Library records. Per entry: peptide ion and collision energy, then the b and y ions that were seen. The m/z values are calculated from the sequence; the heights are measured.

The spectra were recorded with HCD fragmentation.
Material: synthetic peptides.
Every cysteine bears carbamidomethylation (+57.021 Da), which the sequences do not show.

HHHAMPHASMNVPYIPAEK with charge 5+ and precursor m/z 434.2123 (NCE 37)
848.373  3 [b7]
720.393  3 [y6]
711.314  3 [b6]
675.801  6 [b12++]
626.267  53 [b11++]
614.262  28 [b5]
575.270  2 [b15+++]
569.245  8 [b10++]
557.329  6 [y5]
503.725  36 [b9++]
483.221  10 [b4]
483.221  10 [b13+++]
460.209  23 [b8++]
444.245  100 [y4]
424.690  36 [b7++]
417.847  4 [b11+++]
412.184  7 [b3]
409.226  2 [y7++]
379.832  2 [b10+++]
356.161  3 [b6++]
347.193  29 [y3]
336.152  14 [b9+++]
307.634  3 [b5++]
283.463  5 [b7+++]
276.155  22 [y2]
275.125  77 [b2]
242.114  4 [b4++]
222.626  20 [y4++]
206.596  2 [b3++]
147.113  23 [y1]

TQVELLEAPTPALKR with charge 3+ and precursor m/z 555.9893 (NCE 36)
1337.779  1 [y12]
1208.736  3 [y11]
1095.652  9 [y10]
982.568  27 [y9]
884.472  1 [b8]
853.525  35 [y8]
813.435  2 [b7]
782.488  100 [y7]
718.927  1 [y13++]
685.436  15 [y6]
684.393  5 [b6]
669.393  1 [y12++]
604.872  2 [y11++]
584.388  86 [y5]
571.309  11 [b5]
548.330  3 [y10++]
491.788  3 [y9++]
487.335  10 [y4]
458.225  9 [b4]
427.266  9 [y8++]
416.298  6 [y3]
391.748  13 [y7++]
329.182  12 [b3]
303.214  4 [y2]
292.698  31 [y5++]
244.171  1 [y4++]
230.114  75 [b2]
175.119  18 [y1]

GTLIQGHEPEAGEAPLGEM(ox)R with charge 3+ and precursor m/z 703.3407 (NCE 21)
1390.660  13 [b14]
1319.623  5 [b13]
1272.589  1 [y12]
1190.580  3 [b12]
1133.559  5 [b11]
1062.521  5 [b10]
1046.494  3 [y10]
975.473  9 [y18++]
975.456  9 [y9]
967.452  1 [b19++]
918.931  7 [y17++]
918.435  4 [y8]
862.389  10 [y16++]
836.426  6 [b8]
829.413  1 [b17++]
800.902  2 [b16++]
798.360  6 [y15++]
789.392  17 [y7]
744.360  3 [b15++]
718.355  100 [y6]
707.383  1 [b7]
701.319  1 [y13++]
695.833  60 [b14++]
660.315  50 [b13++]
636.798  4 [y12++]
621.302  6 [y5]
595.794  10 [b12++]
567.283  13 [b11++]
531.764  7 [b10++]
523.750  4 [y10++]
513.303  3 [b5]
508.218  13 [y4]
488.232  3 [y9++]
467.243  1 [b9++]
459.721  1 [y8++]
451.197  2 [y3]
418.717  1 [b8++]
395.200  21 [y7++]
385.245  6 [b4]
359.681  66 [y6++]
322.154  2 [y2]
272.160  11 [b3]
175.119  1 [y1]
159.076  2 [b2]

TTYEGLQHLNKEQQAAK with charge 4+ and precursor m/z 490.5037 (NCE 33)
1166.628  6 [y10]
1029.569  10 [y9]
916.485  14 [y8]
878.952  4 [y15++]
802.442  8 [y7]
797.421  53 [y14++]
732.900  100 [y13++]
704.389  8 [y12++]
674.347  14 [y6]
647.847  11 [y11++]
643.330  1 [b11++]
619.987  2 [y16+++]
586.304  16 [y15+++]
583.817  44 [y10++]
581.288  18 [b15+++]
545.304  12 [y5]
531.950  8 [y14+++]
515.288  10 [y9++]
488.935  21 [y13+++]
458.746  11 [y8++]
417.246  8 [y4]
401.725  5 [y7++]
389.547  5 [y10+++]
289.187  16 [y3]
218.150  17 [y2]
209.126  1 [y4++]
203.103  54 [b2]
147.113  31 [y1]

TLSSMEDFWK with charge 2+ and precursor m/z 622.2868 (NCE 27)
1142.519  2 [y9]
1029.435  100 [y8]
942.403  16 [y7]
855.371  9 [y6]
724.330  8 [y5]
595.287  4 [y4]
571.763  1 [y9++]
515.221  1 [y8++]
480.261  4 [y3]
333.192  6 [y2]
302.171  5 [b3]
215.139  38 [b2]
147.113  4 [y1]

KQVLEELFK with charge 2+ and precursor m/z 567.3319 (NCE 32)
1005.562  56 [y8]
987.551  18 [b8]
877.503  100 [y7]
840.483  23 [b7]
778.435  55 [y6]
727.398  21 [b6]
665.350  28 [y5]
598.356  9 [b5]
536.308  32 [y4]
503.284  3 [y8++]
494.279  21 [b8++]
469.313  9 [b4]
439.255  1 [y7++]
420.745  1 [b7++]
407.265  34 [y3]
389.721  3 [y6++]
364.203  2 [b6++]
356.229  21 [b3]
299.682  1 [b5++]
294.181  76 [y2]
257.161  24 [b2]
147.113  62 [y1]

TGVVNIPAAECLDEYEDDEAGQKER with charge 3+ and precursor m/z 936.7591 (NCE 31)
1583.646  13 [y13]
1468.619  9 [y12]
1339.576  15 [y11]
1176.513  14 [y10]
1112.969  100 [y19++]
1064.442  8 [y18++]
932.443  10 [y8]
817.416  14 [y7]
688.374  8 [y6]
617.337  6 [y5]
584.340  14 [b6]
471.256  7 [b5]
432.257  5 [y3]
357.213  6 [b4]
258.145  25 [b3]
175.119  11 [y1]
159.076  9 [b2]

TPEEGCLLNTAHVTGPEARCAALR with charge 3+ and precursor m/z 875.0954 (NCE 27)
1422.668  5 [b13]
1213.089  32 [y22++]
1148.568  50 [y21++]
1084.047  100 [y20++]
1055.536  32 [y19++]
1014.456  6 [b9]
975.521  52 [y18++]
918.979  85 [y17++]
900.413  9 [b8]
862.436  89 [y16++]
805.415  24 [y15++]
787.329  11 [b7]
754.891  13 [y14++]
719.373  22 [y13++]
674.245  9 [b6]
650.843  13 [y12++]
601.309  21 [y11++]
550.785  11 [y10++]
514.214  9 [b5]
457.193  30 [b4]
409.227  17 [y7++]
328.150  24 [b3]
199.108  20 [b2]
175.119  9 [y1]

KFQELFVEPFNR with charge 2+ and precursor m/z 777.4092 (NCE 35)
1425.716  17 [y11]
1278.648  26 [y10]
1150.589  33 [y9]
1021.547  45 [y8]
1021.535  45 [b8]
908.462  69 [y7]
892.493  3 [b7]
793.424  5 [b6]
761.394  41 [y6]
662.326  30 [y5]
646.356  8 [b5]
533.283  100 [y4]
533.272  100 [b4]
436.230  2 [y3]
404.229  12 [b3]
289.162  4 [y2]
276.171  16 [b2]
175.119  19 [y1]

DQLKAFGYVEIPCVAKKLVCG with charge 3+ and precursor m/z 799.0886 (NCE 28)
1264.657  14 [b11]
1151.573  30 [b10]
1131.601  56 [y10]
1080.598  12 [b19++]
1076.587  7 [y19++]
1034.549  7 [y9]
1031.064  7 [b18++]
1022.531  11 [b9]
1020.044  8 [y18++]
955.997  17 [y17++]
923.462  17 [b8]
920.478  7 [y16++]
775.449  9 [y7]
760.399  9 [b7]
703.377  12 [b6]
622.846  15 [y11++]
576.290  24 [b10++]
566.304  100 [y10++]
556.309  11 [b5]
511.769  13 [b9++]
485.272  4 [b4]
357.177  11 [b3]
335.138  5 [y3]
244.093  24 [b2]
236.070  21 [y2]

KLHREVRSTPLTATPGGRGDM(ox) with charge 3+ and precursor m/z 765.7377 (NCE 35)
1188.568  6 [y12]
978.431  14 [y10]
901.505  12 [b17++]
880.933  8 [y17++]
877.383  14 [y9]
872.995  12 [b16++]
816.412  29 [y16++]
806.346  13 [y8]
795.957  40 [b14++]
709.915  8 [b12++]
705.298  41 [y7]
664.389  39 [b5]
659.391  15 [b11++]
554.323  17 [b9++]
535.346  7 [b4]
460.283  24 [b7++]
403.677  5 [y8++]
379.245  6 [b3]
353.153  18 [y7++]
338.102  4 [y3]
281.080  8 [y2]
242.186  5 [b2]
166.053  100 [y1]

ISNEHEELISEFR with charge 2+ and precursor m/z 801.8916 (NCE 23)
1428.664  14 [b12]
1288.617  9 [y10]
1281.596  23 [b11]
1159.574  59 [y9]
1152.553  7 [b10]
1065.521  45 [b9]
1022.515  72 [y8]
952.437  40 [b8]
893.473  59 [y7]
839.353  29 [b7]
764.430  30 [y6]
745.350  100 [y12++]
710.310  38 [b6]
701.833  73 [y11++]
651.346  39 [y5]
644.812  20 [y10++]
581.268  40 [b5]
580.291  42 [y9++]
538.262  62 [y4]
451.230  14 [y3]
444.209  25 [b4]
322.187  60 [y2]
201.123  6 [b2]
175.119  17 [y1]

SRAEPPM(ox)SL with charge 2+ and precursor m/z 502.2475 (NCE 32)
872.393  11 [b8]
785.361  44 [b7]
560.275  22 [y5]
541.273  74 [b5]
463.222  8 [y4]
444.220  100 [b4]
436.700  11 [b8++]
393.184  31 [b7++]
319.666  74 [b6++]
315.178  5 [b3]
271.140  40 [b5++]
244.140  4 [b2]
222.614  2 [b4++]
219.134  48 [y2]
132.102  15 [y1]

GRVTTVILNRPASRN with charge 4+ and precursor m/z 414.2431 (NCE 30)
727.446  3 [b7]
620.860  2 [y11++]
614.362  29 [b6]
570.336  18 [y10++]
544.284  10 [y5]
520.802  99 [y9++]
515.294  35 [b5]
464.260  100 [y8++]
447.231  3 [y4]
407.718  31 [y7++]
364.227  1 [b7++]
350.696  5 [y6++]
313.198  3 [b3]
214.130  3 [b2]
133.061  8 [y1]